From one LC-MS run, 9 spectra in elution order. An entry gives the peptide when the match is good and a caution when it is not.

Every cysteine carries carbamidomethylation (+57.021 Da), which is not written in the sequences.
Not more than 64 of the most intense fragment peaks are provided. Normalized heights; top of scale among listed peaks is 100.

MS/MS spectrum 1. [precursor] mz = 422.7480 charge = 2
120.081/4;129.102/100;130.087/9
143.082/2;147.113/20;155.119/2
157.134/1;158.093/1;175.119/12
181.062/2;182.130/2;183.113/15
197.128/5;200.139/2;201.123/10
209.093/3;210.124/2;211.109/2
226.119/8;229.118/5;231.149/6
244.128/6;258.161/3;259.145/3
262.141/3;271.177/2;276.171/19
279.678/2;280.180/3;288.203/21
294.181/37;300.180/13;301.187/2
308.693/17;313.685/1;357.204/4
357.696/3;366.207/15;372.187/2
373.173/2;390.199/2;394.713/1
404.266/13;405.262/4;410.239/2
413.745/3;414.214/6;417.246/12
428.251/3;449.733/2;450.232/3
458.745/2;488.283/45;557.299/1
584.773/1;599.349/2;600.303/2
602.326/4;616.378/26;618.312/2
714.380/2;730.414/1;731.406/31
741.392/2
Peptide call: LDKAEIR (99%)
Mods: none
Labelled peaks: 158.093 y1-NH3, 175.119 y1, 200.139 internal-KA, 201.123 a2, 211.109 b2-H2O, 229.118 b2, 244.128 internal-DK, 271.177 y2-NH3, 288.203 y2, 300.180 y5-NH3^2+, 308.693 y5^2+, 357.204 y6-H2O^2+, 357.696 y6-NH3^2+, 366.207 y6^2+, 410.239 b4-H2O, 413.745 parent-H2O^2+, 417.246 y3, 428.251 b4, 488.283 y4, 557.299 b5, 599.349 y5-NH3, 616.378 y5, 714.380 y6-NH3, 731.406 y6

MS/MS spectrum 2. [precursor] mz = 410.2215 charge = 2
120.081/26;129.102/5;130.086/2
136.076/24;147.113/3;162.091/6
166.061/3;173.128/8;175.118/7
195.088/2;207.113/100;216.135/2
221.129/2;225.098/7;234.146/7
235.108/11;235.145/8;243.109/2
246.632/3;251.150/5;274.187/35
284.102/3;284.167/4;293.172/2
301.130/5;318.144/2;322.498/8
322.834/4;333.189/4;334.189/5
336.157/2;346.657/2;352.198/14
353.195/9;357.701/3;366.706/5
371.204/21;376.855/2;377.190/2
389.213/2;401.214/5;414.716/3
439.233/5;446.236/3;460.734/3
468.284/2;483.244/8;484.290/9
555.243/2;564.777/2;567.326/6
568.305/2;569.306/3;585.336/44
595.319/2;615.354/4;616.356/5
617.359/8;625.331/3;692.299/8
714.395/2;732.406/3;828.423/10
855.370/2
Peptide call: SFTLHSK (99%)
Mods: none | Taxon: Dicentrarchus labrax
Labelled peaks: 120.081 F immonium, 129.102 y1-H2O, 130.086 y1-NH3, 147.113 y1, 207.113 a2, 216.135 y2-H2O, 225.098 internal-HS, 234.146 y2, 235.108 b2, 251.150 internal-LH, 284.167 y5-H2O^2+, 293.172 y5^2+, 318.144 b3-H2O, 334.189 internal-TLH-H2O, 336.157 b3, 352.198 internal-TLH, 353.195 y3-H2O, 357.701 y6-H2O^2+, 366.706 y6^2+, 371.204 y3, 401.214 parent-H2O^2+, 439.233 internal-TLHS, 484.290 y4, 567.326 y5-H2O, 568.305 y5-NH3, 585.336 y5, 714.395 y6-H2O, 732.406 y6

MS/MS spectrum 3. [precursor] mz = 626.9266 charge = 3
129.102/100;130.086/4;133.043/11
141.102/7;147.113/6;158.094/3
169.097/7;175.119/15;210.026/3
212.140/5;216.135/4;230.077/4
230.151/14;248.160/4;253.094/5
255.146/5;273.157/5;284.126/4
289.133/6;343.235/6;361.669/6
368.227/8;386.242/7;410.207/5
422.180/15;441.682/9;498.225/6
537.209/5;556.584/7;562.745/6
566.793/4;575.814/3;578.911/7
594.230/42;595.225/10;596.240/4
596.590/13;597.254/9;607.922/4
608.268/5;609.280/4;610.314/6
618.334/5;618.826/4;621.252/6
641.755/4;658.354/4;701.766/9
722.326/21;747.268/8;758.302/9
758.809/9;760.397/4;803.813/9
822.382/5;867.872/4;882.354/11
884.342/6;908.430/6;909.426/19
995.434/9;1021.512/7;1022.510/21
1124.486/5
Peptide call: [Gln->pyro-Glu]-QWHMRCLKCCECK (85%); else something unlisted (15%)
Mods: cyclisation to pyroglutamate on the N-terminus | Taxon: Dicentrarchus labrax
Labelled peaks: 129.102 y1-H2O, 130.086 y1-NH3, 133.043 C(cam) immonium, 147.113 y1, 289.133 y2-H2O, 361.669 b5^2+, 441.682 b6^2+, 498.225 b7^2+, 621.252 parent-NH3^3+, 722.326 b5, 882.354 b6, 884.342 y6, 995.434 b7

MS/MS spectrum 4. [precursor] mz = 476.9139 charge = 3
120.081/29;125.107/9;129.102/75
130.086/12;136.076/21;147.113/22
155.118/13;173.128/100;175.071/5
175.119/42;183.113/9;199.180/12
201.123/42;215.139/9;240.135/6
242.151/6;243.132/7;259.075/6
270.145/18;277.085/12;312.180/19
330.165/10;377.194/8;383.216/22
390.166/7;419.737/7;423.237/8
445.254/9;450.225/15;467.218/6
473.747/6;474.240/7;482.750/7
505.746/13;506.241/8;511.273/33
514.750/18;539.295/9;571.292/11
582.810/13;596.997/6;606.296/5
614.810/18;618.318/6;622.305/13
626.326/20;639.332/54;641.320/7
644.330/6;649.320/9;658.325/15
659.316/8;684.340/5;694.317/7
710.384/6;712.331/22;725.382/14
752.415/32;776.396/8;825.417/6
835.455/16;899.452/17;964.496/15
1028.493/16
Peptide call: LSSLEM[Oxidation]IQQAHR (99%)
Mods: oxidation on M6 | Taxon: Dicentrarchus labrax
Labelled peaks: 173.128 a2, 175.071 internal-SS, 175.119 y1, 183.113 b2-H2O, 201.123 b2, 215.139 internal-LE-CO, 242.151 internal-IQ, 243.132 internal-LE, 259.075 internal-EM[Oxidation]-H2O, 270.145 b3-H2O, 277.085 internal-EM[Oxidation], 312.180 y2, 330.165 internal-SLE, 383.216 y3, 390.166 internal-LEM[Oxidation], 450.225 y7^2+, 482.750 y8-CH4SO^2+, 505.746 y8-H2O^2+, 506.241 y8-NH3^2+, 511.273 y4, 514.750 y8^2+, 539.295 y9-CH4SO^2+, 571.292 y9^2+, 582.810 y10-CH4SO^2+, 606.296 y10-NH3^2+, 614.810 y10^2+, 622.305 y5-NH3, 626.326 y11-CH4SO^2+, 639.332 y5, 649.320 y11-H2O^2+, 658.325 y11^2+, 752.415 y6, 835.455 y7-CH4SO, 899.452 y7, 964.496 y8-CH4SO, 1028.493 y8

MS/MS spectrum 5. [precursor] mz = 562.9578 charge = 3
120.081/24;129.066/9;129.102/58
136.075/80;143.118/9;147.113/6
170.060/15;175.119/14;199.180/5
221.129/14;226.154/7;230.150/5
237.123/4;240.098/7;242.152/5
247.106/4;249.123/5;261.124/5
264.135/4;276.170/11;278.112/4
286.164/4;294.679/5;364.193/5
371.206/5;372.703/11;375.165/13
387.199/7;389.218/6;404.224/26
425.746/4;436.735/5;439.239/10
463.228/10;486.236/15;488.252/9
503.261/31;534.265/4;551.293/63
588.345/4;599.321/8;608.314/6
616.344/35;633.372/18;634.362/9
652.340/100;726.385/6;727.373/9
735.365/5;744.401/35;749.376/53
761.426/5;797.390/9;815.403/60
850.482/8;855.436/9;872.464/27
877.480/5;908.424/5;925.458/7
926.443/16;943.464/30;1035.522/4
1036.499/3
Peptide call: KPYNLQQYTFQTR (99%)
Mods: none
Labelled peaks: 120.081 F immonium, 136.075 Y immonium, 175.119 y1, 221.129 internal-TF-CO, 226.154 b2, 242.152 internal-LQ, 249.123 internal-TF, 261.124 internal-PY, 276.170 y2, 278.112 internal-YN, 364.193 b6-NH3^2+, 371.206 b3-H2O, 372.703 b6^2+, 375.165 internal-PYN, 387.199 y3-NH3, 389.218 b3, 404.224 y3, 436.735 b7^2+, 463.228 y7-H2O^2+, 486.236 b4-NH3, 488.252 internal-PYNL, 503.261 b4, 534.265 y4-NH3, 551.293 y4, 599.321 b5-NH3, 616.344 b5, 652.340 y5, 726.385 b6-H2O, 727.373 b6-NH3, 744.401 b6, 797.390 y6-H2O, 815.403 y6, 855.436 b7-NH3, 872.464 b7, 925.458 y7-H2O, 926.443 y7-NH3, 943.464 y7, 1035.522 b8

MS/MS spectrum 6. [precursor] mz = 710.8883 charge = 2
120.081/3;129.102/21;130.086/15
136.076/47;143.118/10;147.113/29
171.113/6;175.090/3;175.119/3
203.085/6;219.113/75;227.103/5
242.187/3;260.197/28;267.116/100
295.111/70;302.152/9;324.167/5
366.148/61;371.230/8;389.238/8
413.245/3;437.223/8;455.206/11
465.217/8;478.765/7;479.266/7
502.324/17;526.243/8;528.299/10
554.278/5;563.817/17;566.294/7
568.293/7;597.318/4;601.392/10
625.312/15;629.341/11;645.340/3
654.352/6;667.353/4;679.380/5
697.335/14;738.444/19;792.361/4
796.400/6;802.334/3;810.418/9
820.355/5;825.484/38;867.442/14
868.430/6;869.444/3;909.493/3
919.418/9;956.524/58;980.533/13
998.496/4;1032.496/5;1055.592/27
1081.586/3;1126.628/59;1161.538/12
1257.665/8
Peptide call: LPETSSIQAVTFK (90%)
Mods: none | Taxon: Dicentrarchus labrax
Labelled peaks: 120.081 F immonium, 129.102 y1-H2O, 130.086 y1-NH3, 147.113 y1, 597.318 y11-NH3^2+, 645.340 y12-H2O^2+, 654.352 y12^2+, 980.533 y9, 1081.586 y10

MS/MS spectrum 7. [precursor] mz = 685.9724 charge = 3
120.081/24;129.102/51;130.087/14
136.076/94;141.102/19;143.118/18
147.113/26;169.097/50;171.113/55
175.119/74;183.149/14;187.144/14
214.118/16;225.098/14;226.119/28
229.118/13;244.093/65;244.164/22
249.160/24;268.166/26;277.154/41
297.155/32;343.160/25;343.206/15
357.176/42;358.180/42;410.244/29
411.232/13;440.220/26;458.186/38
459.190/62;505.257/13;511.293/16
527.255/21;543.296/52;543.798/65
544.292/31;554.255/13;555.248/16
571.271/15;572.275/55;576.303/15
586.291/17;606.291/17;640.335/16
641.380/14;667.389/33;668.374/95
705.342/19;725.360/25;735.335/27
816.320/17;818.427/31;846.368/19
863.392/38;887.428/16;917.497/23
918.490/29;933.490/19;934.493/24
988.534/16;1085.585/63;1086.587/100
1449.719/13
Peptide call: M[Oxidation]YYNVEYTIQETTCPK (90%)
Mods: oxidation on M1 | Taxon: Dicentrarchus labrax
Labelled peaks: 129.102 y1-H2O, 130.087 y1-NH3, 136.076 Y immonium, 147.113 y1, 244.164 y2, 606.291 y5, 735.335 y6, 816.320 b6, 846.368 y7-NH3, 863.392 y7

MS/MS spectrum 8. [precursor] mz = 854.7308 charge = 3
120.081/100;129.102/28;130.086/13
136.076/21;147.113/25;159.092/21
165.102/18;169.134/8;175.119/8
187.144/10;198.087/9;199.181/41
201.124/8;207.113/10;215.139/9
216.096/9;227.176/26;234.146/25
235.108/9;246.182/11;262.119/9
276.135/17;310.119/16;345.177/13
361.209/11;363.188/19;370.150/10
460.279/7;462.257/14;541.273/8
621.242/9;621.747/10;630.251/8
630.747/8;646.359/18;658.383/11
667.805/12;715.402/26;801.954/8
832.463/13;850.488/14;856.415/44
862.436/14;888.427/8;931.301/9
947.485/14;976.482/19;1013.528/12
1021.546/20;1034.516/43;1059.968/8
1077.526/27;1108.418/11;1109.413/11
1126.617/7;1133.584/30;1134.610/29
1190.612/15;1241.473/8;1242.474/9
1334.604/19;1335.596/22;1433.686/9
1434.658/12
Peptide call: FSMSSEM[Oxidation]DLNTLLTNM[Oxidation]GPVVESK (65%); else FSM[Oxidation]SSEMDLNTLLTNM[Oxidation]GPVVESK (35%)
Taxon: Dicentrarchus labrax
Labelled peaks, taking the likeliest candidate: 120.081 F immonium, 129.102 y1-H2O, 130.086 y1-NH3, 147.113 y1, 207.113 a2, 234.146 y2, 235.108 b2, 345.177 y3-H2O, 363.188 y3, 462.257 y4, 658.383 y6, 715.402 y7, 862.436 y8, 976.482 y9, 1013.528 y10-CH4SO, 1077.526 y10, 1126.617 y11-CH4SO, 1190.612 y11, 1241.473 b11-H2O, 1242.474 b11-NH3

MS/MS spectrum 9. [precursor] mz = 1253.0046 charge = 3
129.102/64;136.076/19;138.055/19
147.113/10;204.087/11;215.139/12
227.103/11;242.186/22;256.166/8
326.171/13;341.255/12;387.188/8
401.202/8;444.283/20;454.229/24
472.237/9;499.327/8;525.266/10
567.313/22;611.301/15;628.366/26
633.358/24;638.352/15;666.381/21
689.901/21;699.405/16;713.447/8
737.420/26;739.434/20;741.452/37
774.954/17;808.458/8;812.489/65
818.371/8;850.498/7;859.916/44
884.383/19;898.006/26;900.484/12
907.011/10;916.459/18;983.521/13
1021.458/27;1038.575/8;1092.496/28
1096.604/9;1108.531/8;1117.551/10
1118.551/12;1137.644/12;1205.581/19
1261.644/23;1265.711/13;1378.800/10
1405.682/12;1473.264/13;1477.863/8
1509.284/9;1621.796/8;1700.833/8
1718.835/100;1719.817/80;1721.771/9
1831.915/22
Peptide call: LKVSAEIAPEVQIVAYTILPSETVIAHSADFSTEK (99%)
Mods: none
Labelled peaks: 129.102 y1-H2O, 136.076 Y immonium, 147.113 y1, 215.139 internal-TI, 227.103 internal-PE, 242.186 b2, 326.171 internal-PEV, 341.255 b3, 387.188 internal-VSAE, 401.202 internal-SAEI, 454.229 internal-PEVQ, 499.327 b5, 567.313 internal-PEVQI, 611.301 y5, 628.366 b6, 633.358 b12^2+, 666.381 internal-PEVQIV, 689.901 b13^2+, 739.434 b14^2+, 741.452 b7, 774.954 b15^2+, 812.489 b8, 859.916 y16^2+, 898.006 b17-H2O^2+, 907.011 b17^2+, 916.459 y17^2+, 1021.458 y9, 1038.575 b10, 1092.496 y10, 1137.644 b11, 1205.581 y11, 1265.711 b12, 1378.800 b13, 1473.264 y27^2+, 1477.863 b14, 1718.835 y16, 1831.915 y17

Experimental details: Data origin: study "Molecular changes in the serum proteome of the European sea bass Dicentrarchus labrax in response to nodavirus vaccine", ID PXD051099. The material is from Dicentrarchus labrax. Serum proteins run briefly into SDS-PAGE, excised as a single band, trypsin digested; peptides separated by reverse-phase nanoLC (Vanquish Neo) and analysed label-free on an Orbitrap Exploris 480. Recorded for this sample: material: blood serum. The sample was digested using trypsin. Spectrometer: Orbitrap Exploris 480.